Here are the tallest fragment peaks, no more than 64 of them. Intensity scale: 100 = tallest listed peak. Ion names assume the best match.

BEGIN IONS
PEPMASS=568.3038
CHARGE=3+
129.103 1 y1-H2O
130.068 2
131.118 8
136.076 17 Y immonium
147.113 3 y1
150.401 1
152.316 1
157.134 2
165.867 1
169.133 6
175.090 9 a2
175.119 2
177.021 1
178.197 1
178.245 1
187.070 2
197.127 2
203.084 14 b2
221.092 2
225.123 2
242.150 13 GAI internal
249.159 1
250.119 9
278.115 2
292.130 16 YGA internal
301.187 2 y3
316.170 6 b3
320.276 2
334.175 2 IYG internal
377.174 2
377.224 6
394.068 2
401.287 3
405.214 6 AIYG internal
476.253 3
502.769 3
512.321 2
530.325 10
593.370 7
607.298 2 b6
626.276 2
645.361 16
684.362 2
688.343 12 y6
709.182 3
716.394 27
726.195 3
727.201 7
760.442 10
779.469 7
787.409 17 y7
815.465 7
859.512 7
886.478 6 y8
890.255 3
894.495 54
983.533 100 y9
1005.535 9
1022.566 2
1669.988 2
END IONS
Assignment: MAIYGAIPVVYSHGPK (0.99)
Mods: none | Precursor mass error: -1.0 ppm | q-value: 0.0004 | Precursor neutral mass: 1701.890 Da | Order taken from the database: M1-A2, Y4-A6, Y11-H13, G14-P15

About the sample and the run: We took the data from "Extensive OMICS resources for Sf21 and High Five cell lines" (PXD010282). The study covers Spodoptera frugiperda and Trichoplusia ni. Sample details: strain: High Five; material: cells; extract: tryptic peptides, high pH reversed-phase prefractionated; method: MaxQuant Andromeda peak list, HCD FTMS. Proteins were digested with trypsin. The software merged each recognised isotope cluster into one peak at charge 1.